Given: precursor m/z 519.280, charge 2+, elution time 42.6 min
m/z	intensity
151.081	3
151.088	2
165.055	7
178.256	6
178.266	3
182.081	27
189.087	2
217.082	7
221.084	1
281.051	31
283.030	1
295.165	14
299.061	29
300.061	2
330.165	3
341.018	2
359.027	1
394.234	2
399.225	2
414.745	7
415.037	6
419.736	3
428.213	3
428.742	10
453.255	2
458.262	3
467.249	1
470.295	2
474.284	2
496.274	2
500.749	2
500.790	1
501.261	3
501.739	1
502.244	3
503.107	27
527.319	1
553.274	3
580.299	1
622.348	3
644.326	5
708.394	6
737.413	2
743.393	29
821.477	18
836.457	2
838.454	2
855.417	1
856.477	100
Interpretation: SEIKGEVLY [0.99]
Modifications: none
Formula: C47H76N10O16
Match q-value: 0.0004
Species: Homo sapiens
Precursor neutral mass: 1036.545 Da
Residues the ladder does not order: S1-E2, G5-E6
Annotation: b8 856.48; b7 743.39; y1 182.08; y7 821.48; y2 295.17; b8++ 428.74; b2 217.08; y6 708.39; b6 644.33; b8-H2O++ 419.74; b4 458.26; b3 330.17; y3 394.23; int(GEVL) 399.23; a2 189.09; y8-NH3++ 467.25; y5 580.30

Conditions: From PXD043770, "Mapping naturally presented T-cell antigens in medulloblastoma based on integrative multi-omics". Sample organism: Homo sapiens. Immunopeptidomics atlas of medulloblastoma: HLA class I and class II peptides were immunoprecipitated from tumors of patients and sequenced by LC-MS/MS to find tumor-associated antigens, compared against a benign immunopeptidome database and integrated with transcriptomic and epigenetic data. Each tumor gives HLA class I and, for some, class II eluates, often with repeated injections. Experimental condition: material: brain tumor tissue; clinical group: medulloblastoma; extract: HLA class I immunoprecipitation (W6/32). The workflow contained no protease digestion step. Fragmentation: CID; instrument: Orbitrap Fusion Lumos.